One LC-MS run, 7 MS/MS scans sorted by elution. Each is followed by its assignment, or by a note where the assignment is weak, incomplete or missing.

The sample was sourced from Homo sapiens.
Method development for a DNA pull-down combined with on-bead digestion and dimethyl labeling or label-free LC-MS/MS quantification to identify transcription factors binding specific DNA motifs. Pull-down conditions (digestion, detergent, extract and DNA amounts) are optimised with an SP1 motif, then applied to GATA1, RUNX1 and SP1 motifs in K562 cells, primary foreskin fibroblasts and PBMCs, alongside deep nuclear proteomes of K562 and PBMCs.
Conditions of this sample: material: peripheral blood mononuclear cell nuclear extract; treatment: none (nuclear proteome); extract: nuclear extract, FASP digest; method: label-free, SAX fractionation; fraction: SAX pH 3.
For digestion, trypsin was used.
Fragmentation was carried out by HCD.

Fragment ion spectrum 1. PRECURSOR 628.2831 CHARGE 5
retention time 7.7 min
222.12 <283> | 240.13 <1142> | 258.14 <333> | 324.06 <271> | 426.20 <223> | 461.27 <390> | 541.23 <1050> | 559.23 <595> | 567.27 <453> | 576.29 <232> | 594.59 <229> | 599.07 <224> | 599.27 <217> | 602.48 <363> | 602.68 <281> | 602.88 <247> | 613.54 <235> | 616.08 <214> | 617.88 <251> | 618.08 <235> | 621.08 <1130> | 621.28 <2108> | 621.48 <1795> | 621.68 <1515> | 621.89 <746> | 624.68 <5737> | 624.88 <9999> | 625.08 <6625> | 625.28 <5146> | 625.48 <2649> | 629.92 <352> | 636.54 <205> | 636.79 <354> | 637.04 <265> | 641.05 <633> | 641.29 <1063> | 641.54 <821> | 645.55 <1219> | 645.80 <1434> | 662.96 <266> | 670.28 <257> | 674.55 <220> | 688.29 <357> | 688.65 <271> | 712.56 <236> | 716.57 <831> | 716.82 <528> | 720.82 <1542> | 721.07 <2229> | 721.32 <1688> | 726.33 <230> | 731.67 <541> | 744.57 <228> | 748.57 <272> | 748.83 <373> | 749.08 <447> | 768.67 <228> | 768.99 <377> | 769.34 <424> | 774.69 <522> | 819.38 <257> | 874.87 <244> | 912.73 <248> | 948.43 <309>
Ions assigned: 461.27 (y4) | 576.29 (y5) | 819.38 (y7) | 948.43 (y8) | 567.27 (y10^2+) | 688.65 (y18^3+) | 731.67 (y19^3+) | 774.69 (y20^3+) | 602.48 (y26^5+) | 258.14 (b2) | 559.23 (b5) | 240.13 (b2-H2O) | 426.20 (b4-H2O) | 541.23 (b5-H2O) | 670.28 (b6-H2O) | 624.68 (precursor-H2O^5+) | 624.88 (precursor-NH3^5+) | 602.68 (y26^5+ 13C) | 602.88 (y26^5+ 13C2) | 625.08 (precursor-NH3^5+ 13C) | 625.28 (precursor-NH3^5+ 13C2) | 625.48 (precursor-NH3^5+ 13C3)
Likeliest peptide: EKGEDEKEEEDRKETGDGKENEDGKEK
Estimated probability: 90%
PTMs: none | Molecular formula: C124H201N37O58 | Calculated monoisotopic mass: 3136.3916 Da | Protein: High mobility group nucleosome-binding domain-containing protein 5 (HMGN5, P82970) | Position in protein: 191-217

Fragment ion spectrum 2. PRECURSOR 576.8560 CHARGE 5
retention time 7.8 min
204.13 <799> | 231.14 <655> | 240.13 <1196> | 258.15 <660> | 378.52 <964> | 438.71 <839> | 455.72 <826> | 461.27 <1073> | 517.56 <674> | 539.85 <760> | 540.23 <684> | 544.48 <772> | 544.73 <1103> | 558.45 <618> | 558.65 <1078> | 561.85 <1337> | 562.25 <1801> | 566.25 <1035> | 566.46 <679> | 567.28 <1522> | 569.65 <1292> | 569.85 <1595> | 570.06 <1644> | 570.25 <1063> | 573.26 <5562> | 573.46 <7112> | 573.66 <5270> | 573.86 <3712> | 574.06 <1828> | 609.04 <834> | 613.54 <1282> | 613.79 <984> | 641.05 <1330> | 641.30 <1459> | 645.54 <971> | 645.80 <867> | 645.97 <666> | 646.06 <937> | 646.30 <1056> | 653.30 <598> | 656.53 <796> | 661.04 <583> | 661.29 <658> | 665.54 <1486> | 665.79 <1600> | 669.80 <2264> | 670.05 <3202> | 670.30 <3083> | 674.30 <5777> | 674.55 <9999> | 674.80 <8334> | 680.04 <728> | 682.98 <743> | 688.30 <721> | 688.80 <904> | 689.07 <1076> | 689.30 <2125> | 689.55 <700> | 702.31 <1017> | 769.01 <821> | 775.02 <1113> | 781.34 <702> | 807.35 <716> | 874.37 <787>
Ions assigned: 461.27 (y4) | 231.14 (y4^2+) | 567.28 (y10^2+) | 378.52 (y10^3+) | 653.30 (y12^2+) | 874.37 (b15^2+) | 769.01 (b20^3+) | 258.15 (y2-H2O) | 573.26 (precursor-H2O^5+) | 573.46 (precursor-NH3^5+) | 573.66 (precursor-NH3^5+ 13C) | 573.86 (precursor-NH3^5+ 13C2) | 574.06 (precursor-NH3^5+ 13C3)
Likeliest peptide: GEDEKEEEDRKETGDGKENEDGKEK
Estimated probability: 60%

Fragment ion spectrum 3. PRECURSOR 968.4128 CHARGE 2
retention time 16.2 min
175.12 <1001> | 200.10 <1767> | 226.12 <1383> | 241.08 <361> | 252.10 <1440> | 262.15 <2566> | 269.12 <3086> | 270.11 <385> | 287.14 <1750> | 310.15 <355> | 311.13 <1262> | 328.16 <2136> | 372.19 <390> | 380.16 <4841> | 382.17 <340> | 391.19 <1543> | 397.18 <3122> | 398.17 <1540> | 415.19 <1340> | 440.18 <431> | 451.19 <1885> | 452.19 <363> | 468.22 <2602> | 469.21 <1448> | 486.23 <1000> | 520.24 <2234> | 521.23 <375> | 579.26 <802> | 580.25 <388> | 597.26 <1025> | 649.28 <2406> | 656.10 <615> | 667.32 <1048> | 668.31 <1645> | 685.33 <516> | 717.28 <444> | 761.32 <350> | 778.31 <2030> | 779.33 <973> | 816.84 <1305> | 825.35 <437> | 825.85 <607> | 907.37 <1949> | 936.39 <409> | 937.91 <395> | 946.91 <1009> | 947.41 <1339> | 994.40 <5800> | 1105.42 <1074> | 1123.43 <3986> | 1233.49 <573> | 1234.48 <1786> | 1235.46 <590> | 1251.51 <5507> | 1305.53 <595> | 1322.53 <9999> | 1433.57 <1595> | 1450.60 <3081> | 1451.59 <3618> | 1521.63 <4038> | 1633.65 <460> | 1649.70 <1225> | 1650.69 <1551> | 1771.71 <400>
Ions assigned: 175.12 (y1) | 262.15 (y2) | 391.19 (y3) | 520.24 (y4) | 649.28 (y5) | 778.31 (y6) | 907.37 (y7) | 994.40 (y8) | 1123.43 (y9) | 1251.51 (y10) | 1322.53 (y11) | 1450.60 (y12) | 1521.63 (y13) | 761.32 (y13^2+) | 1649.70 (y14) | 825.35 (y14^2+) | 287.14 (b2) | 415.19 (b3) | 486.23 (b4) | 685.33 (b6) | 1105.42 (y9-H2O) | 1233.49 (y10-H2O) | 1234.48 (y10-NH3) | 1305.53 (y11-NH3) | 1433.57 (y12-NH3) | 717.28 (y12-NH3^2+) | 816.84 (y14-NH3^2+) | 269.12 (b2-H2O) | 270.11 (b2-NH3) | 397.18 (b3-H2O) | 398.17 (b3-NH3) | 468.22 (b4-H2O) | 469.21 (b4-NH3) | 597.26 (b5-NH3) | 667.32 (b6-H2O) | 668.31 (b6-NH3) | 200.10 (internal QA) | 328.16 (internal QAQ) | 825.85 (y14^2+ 13C) | 1451.59 (y12 13C) | 1650.69 (y14 13C)
Likeliest peptide: ER(+0.98)QAQAQESEEEEESR
Estimated probability: 99%
PTMs: citrullination on R2 | Molecular formula: C74H118N24O37 | Calculated monoisotopic mass: 1934.8090 Da | Protein: DnaJ homolog subfamily C member 17 (DNAJC17, Q9NVM6) | Position in protein: 104-119

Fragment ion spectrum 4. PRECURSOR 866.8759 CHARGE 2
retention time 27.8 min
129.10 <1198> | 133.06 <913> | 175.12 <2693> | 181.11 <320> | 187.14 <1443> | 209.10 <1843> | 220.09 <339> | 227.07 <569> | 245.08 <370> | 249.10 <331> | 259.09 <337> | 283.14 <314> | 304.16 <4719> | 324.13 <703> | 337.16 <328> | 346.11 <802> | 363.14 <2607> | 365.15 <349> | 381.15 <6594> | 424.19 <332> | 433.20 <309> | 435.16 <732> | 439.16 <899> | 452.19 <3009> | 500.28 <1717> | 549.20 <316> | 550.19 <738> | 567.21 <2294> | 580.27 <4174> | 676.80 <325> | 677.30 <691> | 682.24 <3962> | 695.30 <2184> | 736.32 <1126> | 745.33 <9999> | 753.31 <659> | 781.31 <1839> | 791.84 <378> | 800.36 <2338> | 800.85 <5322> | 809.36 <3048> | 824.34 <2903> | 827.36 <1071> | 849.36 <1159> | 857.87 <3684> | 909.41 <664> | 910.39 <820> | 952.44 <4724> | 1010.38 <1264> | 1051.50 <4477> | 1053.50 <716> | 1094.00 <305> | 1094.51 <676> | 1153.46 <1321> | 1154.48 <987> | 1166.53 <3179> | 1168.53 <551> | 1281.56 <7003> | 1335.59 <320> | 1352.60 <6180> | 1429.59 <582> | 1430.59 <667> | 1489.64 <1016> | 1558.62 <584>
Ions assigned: 175.12 (y1) | 304.16 (y2) | 433.20 (y3) | 580.27 (y4) | 695.30 (y5) | 824.34 (y6) | 952.44 (y7) | 1051.50 (y8) | 1166.53 (y9) | 1281.56 (y10) | 1352.60 (y11) | 676.80 (y11^2+) | 1489.64 (y12) | 745.33 (y12^2+) | 809.36 (y13^2+) | 381.15 (b3) | 452.19 (b4) | 567.21 (b5) | 682.24 (b6) | 781.31 (b7) | 909.41 (b8) | 1153.46 (b10) | 1429.59 (b12) | 1558.62 (b13) | 736.32 (y12-H2O^2+) | 800.36 (y13-H2O^2+) | 800.85 (y13-NH3^2+) | 227.07 (b2-NH3) | 363.14 (b3-H2O) | 435.16 (b4-NH3) | 549.20 (b5-H2O) | 550.19 (b5-NH3) | 424.19 (a4) | 753.31 (a7) | 857.87 (precursor-H2O^2+) | 181.11 (internal HA-CO) | 209.10 (internal HA) | 245.08 (internal ED) | 259.09 (internal EE) | 324.13 (internal HAD) | 337.16 (internal QHA) | 439.16 (internal HADD) | 1430.59 (b12 13C)
Likeliest peptide: DQHADDVKEDFEER
Estimated probability: 99%
PTMs: none | Molecular formula: C71H105N21O30 | Calculated monoisotopic mass: 1731.7336 Da | Protein: Lethal(3)malignant brain tumor-like protein 3 (L3MBTL3, Q96JM7) | Position in protein: 630-643

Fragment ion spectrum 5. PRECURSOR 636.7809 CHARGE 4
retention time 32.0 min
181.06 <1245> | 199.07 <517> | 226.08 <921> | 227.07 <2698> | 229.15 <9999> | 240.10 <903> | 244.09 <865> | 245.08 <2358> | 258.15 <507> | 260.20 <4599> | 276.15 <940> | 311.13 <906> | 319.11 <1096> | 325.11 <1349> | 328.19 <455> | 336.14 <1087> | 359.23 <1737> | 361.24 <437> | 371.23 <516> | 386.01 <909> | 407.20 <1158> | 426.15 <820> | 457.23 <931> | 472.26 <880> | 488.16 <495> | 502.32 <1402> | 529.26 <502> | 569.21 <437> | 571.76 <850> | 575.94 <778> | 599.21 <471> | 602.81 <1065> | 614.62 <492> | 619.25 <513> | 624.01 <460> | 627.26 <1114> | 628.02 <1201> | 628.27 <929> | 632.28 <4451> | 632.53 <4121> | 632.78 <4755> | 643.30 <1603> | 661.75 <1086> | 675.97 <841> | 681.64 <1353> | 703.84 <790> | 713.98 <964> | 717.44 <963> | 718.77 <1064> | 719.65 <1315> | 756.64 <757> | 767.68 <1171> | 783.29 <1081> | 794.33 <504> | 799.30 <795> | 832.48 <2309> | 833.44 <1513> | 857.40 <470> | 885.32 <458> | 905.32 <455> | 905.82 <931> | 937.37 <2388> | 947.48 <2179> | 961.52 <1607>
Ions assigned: 260.20 (y2) | 502.32 (y4) | 717.44 (y6) | 359.23 (y6^2+) | 832.48 (y7) | 961.52 (y8) | 602.81 (y10^2+) | 703.84 (y12^2+) | 575.94 (y14^3+) | 643.30 (y16^3+) | 681.64 (y17^3+) | 719.65 (y18^3+) | 767.68 (y20^3+) | 244.09 (b2) | 371.23 (y3-H2O) | 472.26 (y8-H2O^2+) | 226.08 (b2-H2O) | 227.07 (b2-NH3) | 599.21 (b6-H2O) | 661.75 (b12-H2O^2+) | 718.77 (b13-H2O^2+) | 783.29 (b14-H2O^2+) | 905.32 (b16-H2O^2+) | 905.82 (b16-NH3^2+) | 632.28 (precursor-H2O^4+) | 632.53 (precursor-NH3^4+) | 245.08 (internal ED) | 488.16 (internal DNEE) | 632.78 (precursor-NH3^4+ 13C)
Likeliest peptide: QN(+0.98)GSNDSDRYSDNEEDSKIELK
Estimated probability: 85%
Runners-up: Q(+0.98)NGSNDSDRYSDNEEDSKIELK [15%]
PTMs: deamidation on N2 | Molecular formula: C101H158N30O47 | Calculated monoisotopic mass: 2543.0896 Da | Protein: Lamina-associated polypeptide 2, isoforms beta/gamma (TMPO, P42167) | Position in protein: 174-195

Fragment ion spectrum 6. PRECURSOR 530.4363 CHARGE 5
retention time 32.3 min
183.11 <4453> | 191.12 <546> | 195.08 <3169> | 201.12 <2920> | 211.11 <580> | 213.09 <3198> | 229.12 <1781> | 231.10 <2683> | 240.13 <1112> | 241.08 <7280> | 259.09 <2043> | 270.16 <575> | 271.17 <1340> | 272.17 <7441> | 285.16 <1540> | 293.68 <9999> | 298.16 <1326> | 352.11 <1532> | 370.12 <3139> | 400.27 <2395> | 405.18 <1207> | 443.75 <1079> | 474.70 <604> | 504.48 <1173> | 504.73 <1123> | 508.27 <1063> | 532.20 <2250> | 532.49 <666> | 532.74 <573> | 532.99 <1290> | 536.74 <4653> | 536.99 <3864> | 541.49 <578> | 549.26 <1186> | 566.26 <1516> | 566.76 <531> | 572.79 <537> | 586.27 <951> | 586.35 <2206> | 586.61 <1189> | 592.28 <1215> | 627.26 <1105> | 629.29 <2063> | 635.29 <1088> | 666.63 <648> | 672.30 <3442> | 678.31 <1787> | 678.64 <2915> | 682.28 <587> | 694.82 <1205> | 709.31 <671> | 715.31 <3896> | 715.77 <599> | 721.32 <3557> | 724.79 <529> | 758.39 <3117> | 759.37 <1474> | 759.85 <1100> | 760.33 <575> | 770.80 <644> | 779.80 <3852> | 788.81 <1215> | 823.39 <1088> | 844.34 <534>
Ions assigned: 272.17 (y2) | 400.27 (y3) | 586.35 (y4) | 293.68 (y4^2+) | 758.39 (y6) | 443.75 (y7^2+) | 508.27 (y8^2+) | 572.79 (y9^2+) | 694.82 (y11^2+) | 823.39 (y13^2+) | 549.26 (y13^3+) | 592.28 (y14^3+) | 635.29 (y15^3+) | 678.31 (y16^3+) | 721.32 (y17^3+) | 259.09 (b2) | 285.16 (y4-NH3^2+) | 241.08 (b2-H2O) | 370.12 (b3-H2O) | 231.10 (a2) | 201.12 (internal EV-CO) | 211.11 (internal EV-H2O) | 229.12 (internal EV) | 678.64 (y16^3+ 13C)
Likeliest peptide: EEEVEEEEKEEDEEKGDWKPR
Estimated probability: 99%
PTMs: none | Molecular formula: C110H166N28O48 | Calculated monoisotopic mass: 2647.1409 Da | Protein: HIRA-interacting protein 3 (HIRIP3, Q9BW71) | Position in protein: 240-260

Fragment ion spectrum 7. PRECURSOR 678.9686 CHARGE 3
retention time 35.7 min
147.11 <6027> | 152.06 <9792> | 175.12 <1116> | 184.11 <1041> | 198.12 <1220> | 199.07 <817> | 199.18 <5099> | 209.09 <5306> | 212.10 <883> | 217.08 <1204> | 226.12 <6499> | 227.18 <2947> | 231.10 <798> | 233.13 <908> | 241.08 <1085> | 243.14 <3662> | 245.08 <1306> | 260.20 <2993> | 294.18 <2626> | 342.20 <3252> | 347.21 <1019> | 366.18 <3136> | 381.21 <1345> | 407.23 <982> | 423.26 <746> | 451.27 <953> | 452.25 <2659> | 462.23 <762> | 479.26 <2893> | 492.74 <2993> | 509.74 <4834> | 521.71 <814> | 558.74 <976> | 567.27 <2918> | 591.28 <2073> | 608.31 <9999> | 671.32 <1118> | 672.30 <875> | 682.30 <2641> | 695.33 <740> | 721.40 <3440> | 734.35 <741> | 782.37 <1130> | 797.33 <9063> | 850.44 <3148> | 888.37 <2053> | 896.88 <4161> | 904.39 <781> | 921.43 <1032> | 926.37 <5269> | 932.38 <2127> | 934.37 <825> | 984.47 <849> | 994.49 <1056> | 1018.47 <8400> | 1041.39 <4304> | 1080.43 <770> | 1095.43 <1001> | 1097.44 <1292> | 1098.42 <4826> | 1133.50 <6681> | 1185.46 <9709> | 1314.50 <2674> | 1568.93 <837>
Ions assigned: 147.11 (y1) | 294.18 (y2) | 381.21 (y3) | 452.25 (y4) | 567.27 (y5) | 682.30 (y6) | 797.33 (y7) | 926.37 (y8) | 1041.39 (y9) | 1098.42 (y10) | 1185.46 (y11) | 1314.50 (y12) | 896.88 (y17^2+) | 243.14 (b2) | 608.31 (b6) | 721.40 (b7) | 850.44 (b8) | 994.49 (b10) | 888.37 (y17-NH3^2+) | 226.12 (b2-NH3) | 591.28 (b6-NH3) | 184.11 (internal PN-CO) | 199.07 (internal ES-H2O) | 212.10 (internal PN) | 217.08 (internal ES) | 245.08 (internal N(+0.98)E) | 366.18 (internal PGPN) | 479.26 (internal PGPNI)
Likeliest peptide: NKPGPNIESGN(+0.98)EDDDASFK
Estimated probability: 99%
PTMs: deamidation on N11 | Molecular formula: C84H127N23O36 | Calculated monoisotopic mass: 2033.8814 Da | Protein: Eukaryotic translation initiation factor 5B (EIF5B, O60841) | Position in protein: 206-224